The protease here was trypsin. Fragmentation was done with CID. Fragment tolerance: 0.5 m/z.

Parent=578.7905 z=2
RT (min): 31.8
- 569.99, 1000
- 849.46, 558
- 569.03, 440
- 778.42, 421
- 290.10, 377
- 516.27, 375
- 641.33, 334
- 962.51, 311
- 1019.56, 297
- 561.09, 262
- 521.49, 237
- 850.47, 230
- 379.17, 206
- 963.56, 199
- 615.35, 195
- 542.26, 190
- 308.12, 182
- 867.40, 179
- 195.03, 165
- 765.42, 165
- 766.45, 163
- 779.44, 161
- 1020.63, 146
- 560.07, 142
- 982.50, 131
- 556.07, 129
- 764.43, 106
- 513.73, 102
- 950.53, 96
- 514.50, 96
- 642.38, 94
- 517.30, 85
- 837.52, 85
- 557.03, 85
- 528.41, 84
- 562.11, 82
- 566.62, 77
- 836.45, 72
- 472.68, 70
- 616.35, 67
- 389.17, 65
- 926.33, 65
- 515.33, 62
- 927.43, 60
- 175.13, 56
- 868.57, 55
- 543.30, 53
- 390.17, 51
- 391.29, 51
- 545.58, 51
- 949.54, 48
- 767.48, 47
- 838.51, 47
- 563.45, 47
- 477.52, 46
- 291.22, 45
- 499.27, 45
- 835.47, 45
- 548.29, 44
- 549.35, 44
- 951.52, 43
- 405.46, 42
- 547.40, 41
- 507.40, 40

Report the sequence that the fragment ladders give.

In neutral form, the 2+ precursor at m/z 578.7905 has a mass of 1155.566 Da.

In the y series, reading runs from the C-terminus and begins at water plus a proton (19.018):
y1 175.13: +156.11 = R
y2 290.10: +114.97 = D
y4 516.27: +226.17 = a gap consistent with E + P, or L/I + L/I
y5 615.35: +99.08 = V
y6 778.42: +163.07 = Y
y7 849.46: +71.04 = A
y8 962.51: +113.05 = L/I
y9 1019.56: +57.05 = G
Remaining mass between the last y ion and MH+: 137.01 = H

Reading from the N-terminal end, the b series starts at a proton (1.007):
b2 195.03: +194.02 = a gap consistent with G + H, or P + P
b4 379.17: +184.14 = a gap consistent with A + L/I, or P + S
b5 542.26: +163.09 = Y
b6 641.33: +99.07 = V
b8 867.40: +226.07 = a gap consistent with E + P, or L/I + L/I
b9 982.50: +115.10 = D
The whole peptide (MH+ - H2O) lies 156.06 above the last b ion, matching R

From these steps alone: HGLAYV<226.07>DR. L is written for L/I.

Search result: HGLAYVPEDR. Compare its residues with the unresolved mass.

226.07: PE, 226.095 by calculation
Calculated mass 1155.567 Da; observed 1155.566 Da.

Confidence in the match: 99%
Peak identities:
precursor-H2O²⁺: 569.99
y7: 849.46
y6: 778.42
y2: 290.10
y4: 516.27
b6: 641.33
y8: 962.51
y9: 1019.56
y7 iso1: 850.47
b4: 379.17
y8 iso1: 963.56
y5: 615.35
b5: 542.26
b3 or y5²⁺: 308.12
b8: 867.40
b2: 195.03
y6 iso1: 779.44
y9 iso1: 1020.63
b9: 982.50
b6 iso1: 642.38
y4 iso1: 517.30
y5 iso1: 616.35
y1: 175.13
b8 iso1: 868.57
b5 iso1: 543.30
y4-NH3: 499.27